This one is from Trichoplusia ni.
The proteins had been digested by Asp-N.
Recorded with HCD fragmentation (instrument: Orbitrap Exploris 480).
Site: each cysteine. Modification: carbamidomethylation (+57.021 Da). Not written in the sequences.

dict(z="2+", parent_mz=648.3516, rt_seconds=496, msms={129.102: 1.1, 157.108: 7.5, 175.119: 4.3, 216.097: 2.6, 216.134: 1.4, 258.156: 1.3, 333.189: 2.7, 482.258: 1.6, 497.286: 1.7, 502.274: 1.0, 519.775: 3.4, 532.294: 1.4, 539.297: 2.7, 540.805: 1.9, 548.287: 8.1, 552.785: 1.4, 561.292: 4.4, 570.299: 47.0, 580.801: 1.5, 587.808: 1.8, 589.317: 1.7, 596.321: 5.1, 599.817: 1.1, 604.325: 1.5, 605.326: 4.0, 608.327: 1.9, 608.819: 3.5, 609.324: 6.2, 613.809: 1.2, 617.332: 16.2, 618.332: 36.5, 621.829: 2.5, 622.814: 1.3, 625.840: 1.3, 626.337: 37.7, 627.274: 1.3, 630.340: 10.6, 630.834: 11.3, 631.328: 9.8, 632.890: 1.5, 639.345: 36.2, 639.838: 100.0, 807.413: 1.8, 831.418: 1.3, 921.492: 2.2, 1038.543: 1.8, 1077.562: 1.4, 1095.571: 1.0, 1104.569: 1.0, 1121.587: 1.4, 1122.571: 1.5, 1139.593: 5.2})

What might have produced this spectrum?
TNSKGYRRGTR
ID confidence: 99%

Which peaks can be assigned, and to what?
639.838: prec-NH3^2 | 639.345: prec-H2O^2 | 157.108: y1-H2O | 561.292: b10^2 | 175.119: y1 | 333.189: y3 | 216.097: b2 | 540.805: y9^2 | 807.413: b7 | 497.286: y8^2 | 589.317: y10-NH3^2 | 482.258: b8^2 | 216.134: internal SK | 1121.587: b10 | 552.785: b10-NH3^2 | 532.294: y9-NH3^2 | 258.156: y2-H2O | 1104.569: b10-NH3